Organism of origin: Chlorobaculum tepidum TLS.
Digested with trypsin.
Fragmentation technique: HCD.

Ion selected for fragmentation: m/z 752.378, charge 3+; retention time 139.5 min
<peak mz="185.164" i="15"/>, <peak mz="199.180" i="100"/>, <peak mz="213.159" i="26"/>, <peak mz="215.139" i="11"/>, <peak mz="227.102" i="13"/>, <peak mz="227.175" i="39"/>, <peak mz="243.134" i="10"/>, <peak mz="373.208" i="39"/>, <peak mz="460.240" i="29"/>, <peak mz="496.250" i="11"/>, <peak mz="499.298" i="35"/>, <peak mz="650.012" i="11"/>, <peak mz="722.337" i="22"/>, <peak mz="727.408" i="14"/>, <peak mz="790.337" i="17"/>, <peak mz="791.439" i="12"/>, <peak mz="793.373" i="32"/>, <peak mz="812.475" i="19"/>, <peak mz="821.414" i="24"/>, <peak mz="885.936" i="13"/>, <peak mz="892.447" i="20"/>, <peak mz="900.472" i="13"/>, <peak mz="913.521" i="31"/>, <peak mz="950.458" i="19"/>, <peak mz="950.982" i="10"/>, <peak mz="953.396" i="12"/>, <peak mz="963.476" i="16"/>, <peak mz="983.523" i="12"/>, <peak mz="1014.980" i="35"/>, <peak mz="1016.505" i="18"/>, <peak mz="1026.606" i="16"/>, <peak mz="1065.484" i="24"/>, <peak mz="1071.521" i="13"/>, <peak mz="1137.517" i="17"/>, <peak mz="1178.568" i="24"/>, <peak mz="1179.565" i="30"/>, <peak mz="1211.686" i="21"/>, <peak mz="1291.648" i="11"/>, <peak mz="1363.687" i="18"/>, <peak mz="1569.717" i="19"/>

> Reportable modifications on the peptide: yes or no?
No, nothing to report.

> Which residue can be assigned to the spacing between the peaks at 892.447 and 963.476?
With a residue mass of 71.037, alanine (A) matches the gap of 71.029.

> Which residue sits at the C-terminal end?
Lysine, K.

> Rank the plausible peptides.
1. IIEEYRPDYLAVAFDSPEK (confidence 0.99)

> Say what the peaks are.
[(199.180, "a2"), (215.139, "internal IE-CO"), (227.102, "internal PE"), (227.175, "b2"), (243.134, "internal IE"), (373.208, "y3"), (460.240, "y4"), (722.337, "y6"), (793.373, "y7"), (885.936, "y15++"), (892.447, "y8"), (950.458, "y16++"), (963.476, "y9"), (1014.980, "y17++"), (1016.505, "b8"), (1071.521, "y18++"), (1179.565, "b9"), (1363.687, "b11")]
Likely interfering peptide: LLETAM[+15.9949]QELGQITGQKPQVR, 3+, precursor 752.74. Ions: y4 499.298, y7 812.475, y8 913.521, y9 1026.606, y11 1211.686